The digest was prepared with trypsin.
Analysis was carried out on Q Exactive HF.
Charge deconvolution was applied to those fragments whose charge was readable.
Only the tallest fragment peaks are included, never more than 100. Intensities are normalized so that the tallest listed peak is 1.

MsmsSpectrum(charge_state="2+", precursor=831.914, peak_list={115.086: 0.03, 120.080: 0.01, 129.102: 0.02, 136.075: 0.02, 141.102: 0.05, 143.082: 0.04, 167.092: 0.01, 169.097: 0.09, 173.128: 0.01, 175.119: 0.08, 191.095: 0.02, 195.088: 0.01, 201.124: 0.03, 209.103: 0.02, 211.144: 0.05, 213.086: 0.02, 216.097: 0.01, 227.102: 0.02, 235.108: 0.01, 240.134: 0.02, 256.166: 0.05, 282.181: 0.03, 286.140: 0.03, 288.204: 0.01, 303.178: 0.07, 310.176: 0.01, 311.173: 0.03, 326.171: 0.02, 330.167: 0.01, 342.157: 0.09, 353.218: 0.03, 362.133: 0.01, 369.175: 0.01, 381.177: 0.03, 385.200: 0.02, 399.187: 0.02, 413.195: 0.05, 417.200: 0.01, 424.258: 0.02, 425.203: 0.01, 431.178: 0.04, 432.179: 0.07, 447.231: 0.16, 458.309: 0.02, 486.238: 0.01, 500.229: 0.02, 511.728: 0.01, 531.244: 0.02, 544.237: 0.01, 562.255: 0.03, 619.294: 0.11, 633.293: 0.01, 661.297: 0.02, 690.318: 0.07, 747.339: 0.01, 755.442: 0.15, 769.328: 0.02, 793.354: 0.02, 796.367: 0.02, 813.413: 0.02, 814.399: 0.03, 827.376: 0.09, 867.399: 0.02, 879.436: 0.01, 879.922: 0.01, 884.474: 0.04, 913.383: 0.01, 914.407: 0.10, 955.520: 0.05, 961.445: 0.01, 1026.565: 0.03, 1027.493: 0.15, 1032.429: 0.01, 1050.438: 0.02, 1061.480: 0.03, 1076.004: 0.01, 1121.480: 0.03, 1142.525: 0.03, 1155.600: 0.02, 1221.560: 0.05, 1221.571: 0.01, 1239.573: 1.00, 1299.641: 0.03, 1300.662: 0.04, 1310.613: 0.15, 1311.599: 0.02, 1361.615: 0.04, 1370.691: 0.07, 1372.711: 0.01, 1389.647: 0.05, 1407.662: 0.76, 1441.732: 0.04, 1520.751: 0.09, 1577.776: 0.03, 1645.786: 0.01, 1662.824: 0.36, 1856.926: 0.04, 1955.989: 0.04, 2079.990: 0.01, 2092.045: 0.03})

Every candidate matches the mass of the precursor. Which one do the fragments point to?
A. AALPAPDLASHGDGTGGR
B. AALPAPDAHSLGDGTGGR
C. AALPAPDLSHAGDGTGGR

C, which is AALPAPDLSHAGDGTGGR.

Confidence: firm, 99%
Annotation: 115.086 a2+, 141.102 internal PA-CO, 143.082 b2+, 169.097 internal PA, 173.128 internal LS-CO, 175.119 y1+, 201.124 internal LS, 209.103 internal HA, 211.144 internal LP, 213.086 internal PD, 216.097 internal GTG, 256.166 b3+, 282.181 internal ALP, 326.171 internal PDL, 353.218 b4+, 381.177 internal PAPD, 424.258 b5+, 447.231 y5+, 562.255 y6+, 690.318 y8+, 827.376 y9+, 914.407 y10+, 1027.493 y11+, 1142.525 y12+, 1221.560 y13-H2O+, 1239.573 y13+, 1310.613 y14+, 1389.647 y15-H2O+, 1407.662 y15+, 1520.751 y16+, 1662.824 prec+